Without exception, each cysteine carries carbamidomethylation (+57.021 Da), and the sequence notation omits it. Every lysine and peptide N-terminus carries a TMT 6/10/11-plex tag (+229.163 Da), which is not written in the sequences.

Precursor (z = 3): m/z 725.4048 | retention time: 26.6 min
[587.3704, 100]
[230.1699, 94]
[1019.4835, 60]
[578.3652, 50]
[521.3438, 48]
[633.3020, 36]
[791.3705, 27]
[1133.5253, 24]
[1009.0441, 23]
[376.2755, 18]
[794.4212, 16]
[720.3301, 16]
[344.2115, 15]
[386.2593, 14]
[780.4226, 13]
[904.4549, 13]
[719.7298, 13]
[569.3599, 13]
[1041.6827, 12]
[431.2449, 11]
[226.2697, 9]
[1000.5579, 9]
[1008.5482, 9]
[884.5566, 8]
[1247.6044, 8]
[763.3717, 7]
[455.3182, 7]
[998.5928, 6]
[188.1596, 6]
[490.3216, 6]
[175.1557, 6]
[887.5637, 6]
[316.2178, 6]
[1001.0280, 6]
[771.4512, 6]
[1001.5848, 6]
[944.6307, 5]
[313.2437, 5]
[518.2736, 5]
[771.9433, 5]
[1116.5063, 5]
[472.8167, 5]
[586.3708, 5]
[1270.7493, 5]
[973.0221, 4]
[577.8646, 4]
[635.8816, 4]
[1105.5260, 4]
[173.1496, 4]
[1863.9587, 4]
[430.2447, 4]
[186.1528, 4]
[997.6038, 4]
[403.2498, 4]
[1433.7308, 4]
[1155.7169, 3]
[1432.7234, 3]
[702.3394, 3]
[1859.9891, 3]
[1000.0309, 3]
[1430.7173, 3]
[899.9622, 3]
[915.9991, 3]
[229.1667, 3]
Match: NSSDSAIDNPKPNK (firm, 99%)
PTMs: only the fixed ones
Theoretical neutral mass: 2173.1947 Da
Precursor mass error: -1.0 ppm
Backbone bonds with an ion: 13 of 13
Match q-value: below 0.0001
Source protein: Transcriptional regulator ATRX (ATRX, P46100)
Residues: 702-715
Organism: Homo sapiens
Residues whose order the peaks leave open: none
Labelled peaks: 230.1699 is cleaved tag, 316.2178 is a1, 344.2115 is b1, 376.2755 is y1, 403.2498 is a2, 431.2449 is b2, 455.3182 is internal-PK, 472.8167 is y4^2, 490.3216 is y2, 518.2736 is b3, 521.3438 is y5^2, 569.3599 is y3-H2O, 578.3652 is y6^2, 587.3704 is y3, 633.3020 is b4, 635.8816 is y7^2, 719.7298 is precursor-NH3^3, 720.3301 is b5, 763.3717 is a6, 771.4512 is y10^2, 791.3705 is b6, 794.4212 is b11^2, 899.9622 is b13^2, 904.4549 is b7, 915.9991 is y13^2, 944.6307 is y4, 1019.4835 is b8, 1041.6827 is y5, 1105.5260 is a9, 1116.5063 is b9-NH3, 1133.5253 is b9, 1155.7169 is y6, 1270.7493 is y7

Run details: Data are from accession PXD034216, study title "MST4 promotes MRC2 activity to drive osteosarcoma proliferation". The sample derives from Homo sapiens. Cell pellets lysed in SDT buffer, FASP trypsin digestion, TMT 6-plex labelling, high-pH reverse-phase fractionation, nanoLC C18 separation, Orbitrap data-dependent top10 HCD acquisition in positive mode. Proteins were cut into peptides with trypsin. MS instrument: Orbitrap Fusion | fragmentation: HCD.